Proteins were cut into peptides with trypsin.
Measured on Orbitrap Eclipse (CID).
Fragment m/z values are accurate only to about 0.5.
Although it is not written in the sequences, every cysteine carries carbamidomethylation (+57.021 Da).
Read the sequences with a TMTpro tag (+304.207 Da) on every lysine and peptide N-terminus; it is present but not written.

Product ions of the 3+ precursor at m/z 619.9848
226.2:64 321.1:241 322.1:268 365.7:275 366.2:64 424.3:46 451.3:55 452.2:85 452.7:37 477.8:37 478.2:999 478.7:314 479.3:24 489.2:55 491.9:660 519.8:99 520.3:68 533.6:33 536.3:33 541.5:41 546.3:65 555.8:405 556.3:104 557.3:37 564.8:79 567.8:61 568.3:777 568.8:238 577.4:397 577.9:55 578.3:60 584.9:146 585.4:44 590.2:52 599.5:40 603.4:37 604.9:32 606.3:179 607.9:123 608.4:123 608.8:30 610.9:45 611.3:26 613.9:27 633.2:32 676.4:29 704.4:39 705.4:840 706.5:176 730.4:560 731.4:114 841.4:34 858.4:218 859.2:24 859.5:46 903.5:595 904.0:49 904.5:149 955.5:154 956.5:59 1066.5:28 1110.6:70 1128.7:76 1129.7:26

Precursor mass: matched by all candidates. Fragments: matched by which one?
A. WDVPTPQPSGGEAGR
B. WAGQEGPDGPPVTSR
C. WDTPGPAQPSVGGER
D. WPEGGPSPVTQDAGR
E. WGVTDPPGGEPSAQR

Best fit: A
Series b and y, matched ions: 13 for A, 2 for B, 1 for C, 1 for D and 3 for E.

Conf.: secure, 99%
Fragment matches:
489.2: y5+
546.3: y6+
633.2: y7+
730.4: y8+
365.7: y8++
858.4: y9+
955.5: y10+
478.2: y10++
577.4: y12++
606.3: b2+
705.4: b3+
903.5: b5+
452.2: b5++
1128.7: b7+
564.8: b7++
841.4: y9-NH3+
519.8: y11-H2O++
568.3: y12-H2O++
1110.6: b7-H2O+
555.8: b7-H2O++
706.5: b3+ 13C
731.4: y8+ 13C
859.2: y9+ 13C
956.5: y10+ 13C
1129.7: b7+ 13C